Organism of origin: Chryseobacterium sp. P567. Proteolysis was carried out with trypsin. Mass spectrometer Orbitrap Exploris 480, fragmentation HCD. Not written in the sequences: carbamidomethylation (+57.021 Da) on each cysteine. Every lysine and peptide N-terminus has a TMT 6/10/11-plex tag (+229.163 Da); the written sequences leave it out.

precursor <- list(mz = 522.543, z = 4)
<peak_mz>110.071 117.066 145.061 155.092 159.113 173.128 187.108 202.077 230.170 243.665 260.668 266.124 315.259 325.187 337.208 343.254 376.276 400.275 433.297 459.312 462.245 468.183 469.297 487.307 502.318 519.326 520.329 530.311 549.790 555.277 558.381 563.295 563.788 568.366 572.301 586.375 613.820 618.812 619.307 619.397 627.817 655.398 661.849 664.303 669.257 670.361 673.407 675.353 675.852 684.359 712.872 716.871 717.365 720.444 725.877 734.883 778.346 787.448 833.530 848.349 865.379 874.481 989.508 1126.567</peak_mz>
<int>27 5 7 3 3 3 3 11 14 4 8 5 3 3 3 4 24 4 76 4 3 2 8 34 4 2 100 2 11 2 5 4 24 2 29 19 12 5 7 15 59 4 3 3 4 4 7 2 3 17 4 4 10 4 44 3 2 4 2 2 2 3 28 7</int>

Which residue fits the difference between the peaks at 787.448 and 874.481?
With a residue mass of 87.032, serine (S) matches the gap of 87.033.

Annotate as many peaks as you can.
376.276 -> y1 +K, 433.297 -> y2 +G, 520.329 -> y3 +S, 260.668 -> y3++, 619.397 -> y4 +V, 720.444 -> y5 +T, 833.530 -> y6 +L, 563.295 -> y14+++, 343.254 -> b1 +I, 400.275 -> b2 +G, 487.307 -> b3 +S, 586.375 -> b4 +V, 673.407 -> b5 +S, 787.448 -> b6 +N, 874.481 -> b7 +S, 989.508 -> b8 +D, 1126.567 -> b9 +H, 563.788 -> b9++, 627.817 -> b10++ +Q, 684.359 -> b11++ +L, 734.883 -> b12++ +T, 502.318 -> y3-H2O, 469.297 -> b3-H2O, 568.366 -> b4-H2O, 655.398 -> b5-H2O, 555.277 -> b9-NH3++, 618.812 -> b10-H2O++, 619.307 -> b10-NH3++, 675.353 -> b11-H2O++, 675.852 -> b11-NH3++, 725.877 -> b12-H2O++, 315.259 -> a1, 459.312 -> a3, 558.381 -> a4, 117.066 -> int. GS-CO, 145.061 -> int. GS, 159.113 -> int. SV-CO, 187.108 -> int. SV, 266.124 -> int. HQ, 468.183 -> int. SDHQ, 110.071 -> imm H, 230.170 -> cleaved tag

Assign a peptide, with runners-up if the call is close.
IGSVSNSDHQLTVSGK, probability 0.99

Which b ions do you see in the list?
b1, b2, b3, b4, b5, b6, b7, b8, b9, b10, b11 and b12.